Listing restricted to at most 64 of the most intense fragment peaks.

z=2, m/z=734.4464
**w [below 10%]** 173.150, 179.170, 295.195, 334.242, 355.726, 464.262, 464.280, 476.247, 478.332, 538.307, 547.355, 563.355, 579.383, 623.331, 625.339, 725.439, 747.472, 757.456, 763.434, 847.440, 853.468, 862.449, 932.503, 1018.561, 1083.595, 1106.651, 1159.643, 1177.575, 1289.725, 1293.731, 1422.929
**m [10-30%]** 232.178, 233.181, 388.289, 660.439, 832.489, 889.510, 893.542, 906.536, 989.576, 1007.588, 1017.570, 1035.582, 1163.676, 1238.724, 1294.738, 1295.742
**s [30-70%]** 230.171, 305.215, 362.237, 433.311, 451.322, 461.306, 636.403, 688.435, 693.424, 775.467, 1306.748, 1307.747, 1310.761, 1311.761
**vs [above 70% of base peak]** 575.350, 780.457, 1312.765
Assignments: y1 at 451.322; y2 at 579.383; y3 at 636.403; y4 at 693.424; y5 at 780.457; y6 at 893.542; y7 at 1007.588; y8 at 1106.651; b1 at 362.237; b2 at 461.306; b3 at 575.350; b4 at 688.435; b5 at 775.467; b6 at 832.489; b7 at 889.510; b8 at 1017.570; y5-NH3 at 763.434; y7-H2O at 989.576; b5-H2O at 757.456; a1 at 334.242; a2 at 433.311; a3 at 547.355; a4 at 660.439; a5 at 747.472; p-H2O 2+ at 725.439; intact tag at 305.215
Leading candidate: (tmtpro)-GVNLSGGQK(tmtpro) [very high]
Modifications: a TMTpro tag on the N-terminus and a TMTpro tag on K9
Calculated monoisotopic mass: 1466.8702 Da
Error: +5.5 ppm
Matched intensity: 58%
Bonds covered: 8 of 8
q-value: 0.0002
Source protein: Multidrug resistance-associated protein 1 (Abcc1, O35379)
Measured neutral mass: 1466.878 Da
Stretches of unproven order: none

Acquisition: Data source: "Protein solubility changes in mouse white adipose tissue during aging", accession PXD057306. Source organism: Mus musculus. The study examines how protein solubility (the insoluble proteome) changes in mouse white adipose tissue with aging. Soluble and insoluble tissue fractions were labeled with 18-plex TMT, pooled into one mix, and analyzed as a series of basic pH reverse phase fractions. Conditions of this sample: run type: fraction series; material: white adipose tissue; fraction: basic pH reverse phase fraction 34. Enzymatic digestion was performed using trypsin. Note that the data were acquired on Q Exactive HF with HCD fragmentation.